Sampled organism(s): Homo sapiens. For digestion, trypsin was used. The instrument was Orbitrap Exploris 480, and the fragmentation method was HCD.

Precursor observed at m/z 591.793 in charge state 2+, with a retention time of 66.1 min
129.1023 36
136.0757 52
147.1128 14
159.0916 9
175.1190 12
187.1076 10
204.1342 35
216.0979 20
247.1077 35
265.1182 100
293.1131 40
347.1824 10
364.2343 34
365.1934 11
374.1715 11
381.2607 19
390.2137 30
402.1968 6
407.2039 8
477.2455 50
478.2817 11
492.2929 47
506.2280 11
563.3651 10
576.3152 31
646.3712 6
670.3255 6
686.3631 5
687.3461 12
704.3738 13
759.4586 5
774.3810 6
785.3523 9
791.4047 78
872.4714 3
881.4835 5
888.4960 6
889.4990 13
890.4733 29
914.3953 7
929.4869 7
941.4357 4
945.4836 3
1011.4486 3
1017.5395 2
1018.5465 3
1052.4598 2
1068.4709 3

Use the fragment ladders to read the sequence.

Given a precursor m/z of 591.793 and a charge of 2+, the neutral mass equals 1181.571 Da.

y-ion series, C-terminus onward, starting at 19.018 (water plus a proton):
y1 147.1128: +128.0950 = K
y2 204.1342: +57.0214 = G
y3 390.2137: +186.0795 = W
y4 477.2455: +87.0318 = S
y5 576.3152: +99.0697 = V
y6 704.3738: +128.0586 = Q
y7 791.4047: +87.0309 = S
y8 890.4733: +99.0686 = V
From the final y ion to the full peptide (MH+): 292.11 = tentatively E + Y, order unknown

These steps get as far as <gap 292.11>VSQVSWGK, leaving the gaps open.

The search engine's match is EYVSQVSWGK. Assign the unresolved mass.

EY accounts for the 292.11 gap (calc. 292.106).
The whole peptide comes to 1181.572 Da, against 1181.571 measured.

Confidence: 0.99
Labelled peaks: y1 = 147.1128, y2 = 204.1342, y3 = 390.2137, y4 = 477.2455, y5 = 576.3152, y6 = 704.3738, y7 = 791.4047, y8 = 890.4733, b2 = 293.1131, y1-H2O = 129.1023, y2-NH3 = 187.1076, y6-H2O = 686.3631, y6-NH3 = 687.3461, y7-NH3 = 774.3810, b3-H2O = 374.1715, a2 = 265.1182, int(SQ) = 216.0979, int(SQVS) = 402.1968, immonium Y = 136.0757, immonium W = 159.0916